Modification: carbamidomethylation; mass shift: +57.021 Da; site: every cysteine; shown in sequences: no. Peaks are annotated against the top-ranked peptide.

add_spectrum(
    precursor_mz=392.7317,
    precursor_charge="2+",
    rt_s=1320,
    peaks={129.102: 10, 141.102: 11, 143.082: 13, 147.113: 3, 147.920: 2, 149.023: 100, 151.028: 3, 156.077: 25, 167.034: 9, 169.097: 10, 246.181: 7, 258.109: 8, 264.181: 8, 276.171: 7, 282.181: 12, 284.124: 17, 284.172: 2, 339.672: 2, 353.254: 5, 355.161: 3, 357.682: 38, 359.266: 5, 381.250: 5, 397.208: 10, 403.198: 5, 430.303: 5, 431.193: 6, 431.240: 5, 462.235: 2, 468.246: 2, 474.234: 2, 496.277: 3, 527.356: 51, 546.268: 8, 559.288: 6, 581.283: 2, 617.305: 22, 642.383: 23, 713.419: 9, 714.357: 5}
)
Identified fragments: 129.102: y1-H2O, 143.082: b2, 147.113: y1, 246.181: y2, 258.109: b3, 264.181: y5++, 282.181: int(PAL), 284.124: int(ADP), 355.161: b4, 359.266: y3, 381.250: int(PALV), 397.208: int(DPAL), 430.303: y4, 527.356: y5, 642.383: y6, 713.419: y7
Assignment: AADPALVK [firm]
PTMs: none; Calculated monoisotopic mass: 783.4491 Da; Protein: Soluble hydrogenase, tritium exchange subunit (cbdbA581, A0A916KM20); Protein positions: 111-118

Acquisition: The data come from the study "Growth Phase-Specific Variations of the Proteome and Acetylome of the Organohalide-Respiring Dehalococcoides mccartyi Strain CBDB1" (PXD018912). The sample was sourced from Dehalococcoides mccartyi CBDB1. Proteolytic enzyme: trypsin.